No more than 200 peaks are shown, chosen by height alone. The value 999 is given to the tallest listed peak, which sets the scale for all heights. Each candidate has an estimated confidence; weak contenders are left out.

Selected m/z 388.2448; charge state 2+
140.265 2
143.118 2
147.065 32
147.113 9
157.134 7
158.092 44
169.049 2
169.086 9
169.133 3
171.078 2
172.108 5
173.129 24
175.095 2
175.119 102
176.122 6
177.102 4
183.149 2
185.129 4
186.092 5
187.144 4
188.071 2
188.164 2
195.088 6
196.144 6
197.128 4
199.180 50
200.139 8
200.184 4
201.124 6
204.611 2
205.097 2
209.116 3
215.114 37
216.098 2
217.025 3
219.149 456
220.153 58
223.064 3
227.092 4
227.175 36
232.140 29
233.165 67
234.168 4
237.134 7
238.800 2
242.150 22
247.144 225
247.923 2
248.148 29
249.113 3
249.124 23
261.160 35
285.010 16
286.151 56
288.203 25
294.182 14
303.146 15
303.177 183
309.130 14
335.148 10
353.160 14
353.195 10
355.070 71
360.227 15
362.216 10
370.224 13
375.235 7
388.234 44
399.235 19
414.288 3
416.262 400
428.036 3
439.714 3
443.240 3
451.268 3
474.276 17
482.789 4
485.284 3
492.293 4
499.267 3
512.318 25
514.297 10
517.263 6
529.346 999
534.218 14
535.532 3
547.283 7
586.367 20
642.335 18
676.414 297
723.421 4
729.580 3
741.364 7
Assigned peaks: 175.119 y1 | 232.140 y2 | 303.177 y3 | 416.262 y4 | 529.346 y5 | 676.414 y6 | 247.144 b2 | 360.227 b3 | 158.092 y1-NH3 | 215.114 y2-NH3 | 286.151 y3-NH3 | 399.235 y4-NH3 | 512.318 y5-NH3 | 219.149 a2 | 157.134 int. LA-CO | 185.129 int. LA | 199.180 int. LL-CO | 227.175 int. LL | 233.165 int. FL-CO | 242.150 int. LAG | 261.160 int. FL | 176.122 y1 iso1 | 200.184 int. LL-CO iso1 | 220.153 a2 iso1 | 234.168 int. FL-CO iso1 | 248.148 b2 iso1
Ranking:
#1 VFLLAGR (prob. 99%)
Modified residues: none; Chemical formula: C37H62N10O8; Mass error: -0.2 ppm; Bond coverage: 6 of 6; Observed mass: 774.475 Da; Stretches of unproven order: none

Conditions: Material from Mus musculus was analysed. Recorded for this sample: material: RNA pull-down eluate from differentiated neuronal cell lysate; extract: desthiobiotinylated RNA affinity purification. Protease: trypsin. Data acquired on Q Exactive HF. Note that fragments of known charge are reported as if singly charged.